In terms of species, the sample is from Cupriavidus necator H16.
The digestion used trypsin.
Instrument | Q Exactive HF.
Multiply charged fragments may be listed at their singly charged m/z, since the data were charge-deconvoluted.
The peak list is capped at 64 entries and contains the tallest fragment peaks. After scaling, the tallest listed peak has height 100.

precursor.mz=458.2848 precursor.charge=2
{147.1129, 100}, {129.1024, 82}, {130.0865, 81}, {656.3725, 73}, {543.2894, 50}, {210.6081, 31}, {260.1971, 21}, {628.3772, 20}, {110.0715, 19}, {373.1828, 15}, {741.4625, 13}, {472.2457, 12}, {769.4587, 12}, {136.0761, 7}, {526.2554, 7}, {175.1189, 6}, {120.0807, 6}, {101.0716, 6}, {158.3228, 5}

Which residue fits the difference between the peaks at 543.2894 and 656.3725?
Spacing 113.0831 -> leucine or isoleucine (L/I), residue mass 113.0841.

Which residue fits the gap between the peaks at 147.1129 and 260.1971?
Gap of 113.0842 observed, consistent with residue mass 113.0841 for leucine or isoleucine (L/I).

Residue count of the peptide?
8 amino acid residues.

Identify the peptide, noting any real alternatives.
RTDVALLK [near certain, 98%]

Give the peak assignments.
{"y1+": 147.1129, "y1-H2O+": 129.1024, "y1-NH3+": 130.0865, "b6+": 656.3725, "b5+": 543.2894, "y2+": 260.1971, "a6+": 628.3772, "b3+": 373.1828, "a7+": 741.4625, "b7+": 769.4587}

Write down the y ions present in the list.
y1 and y2.

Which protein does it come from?
Probable periplasmic serine endoprotease DegP-like (H16_A2560, Q0K8M8), residues 155 to 162.

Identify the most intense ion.
m/z 147.1129 is assigned as y1+, that is, the last residue (K), charge 1+.

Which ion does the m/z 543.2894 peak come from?
The ion b5+ accounts for m/z 543.2894: the first 5 residues (RTDVA), charge 1+.